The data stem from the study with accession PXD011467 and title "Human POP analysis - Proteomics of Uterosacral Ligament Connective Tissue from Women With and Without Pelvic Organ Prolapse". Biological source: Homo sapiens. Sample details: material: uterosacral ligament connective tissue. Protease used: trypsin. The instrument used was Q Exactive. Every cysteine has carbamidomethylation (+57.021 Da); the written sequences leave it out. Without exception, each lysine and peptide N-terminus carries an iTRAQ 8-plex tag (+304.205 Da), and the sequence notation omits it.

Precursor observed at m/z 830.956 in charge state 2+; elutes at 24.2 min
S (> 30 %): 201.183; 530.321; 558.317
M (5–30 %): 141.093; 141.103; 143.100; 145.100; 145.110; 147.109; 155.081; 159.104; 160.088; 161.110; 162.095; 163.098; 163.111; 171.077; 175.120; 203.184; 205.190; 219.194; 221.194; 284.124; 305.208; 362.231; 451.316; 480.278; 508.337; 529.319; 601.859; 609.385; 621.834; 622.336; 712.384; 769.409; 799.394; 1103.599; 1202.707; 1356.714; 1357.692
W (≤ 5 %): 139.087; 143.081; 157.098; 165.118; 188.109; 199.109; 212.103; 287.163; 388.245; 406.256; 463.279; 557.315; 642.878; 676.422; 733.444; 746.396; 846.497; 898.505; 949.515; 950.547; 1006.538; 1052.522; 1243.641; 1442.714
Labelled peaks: y1 = 451.32, y2 = 508.34, y3 = 609.39, y7 = 949.52, y8 = 1006.54, y9 = 1103.60, b3 = 558.32, b5 = 712.38, b6 = 769.41, b9 = 1052.52, y11-NH3 2+ = 621.83, a3 = 530.32, internal PGG = 212.10, internal PGE = 284.12, cleaved tag = 305.21, y11-NH3 2+ isotope = 622.34
Peptide call: D[-18.0106]GVPGGPGETGK, probability 85% / something else, probability 15%
Modified residues: dehydration on D1 | Calculated mass: 1659.9042 Da | Share of listed intensity explained: 40% | Bonds covered: 7 of 11 | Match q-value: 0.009 | Protein match: Collagen alpha-3(VI) chain (COL6A3, P12111) | Neutral mass: 1659.897 Da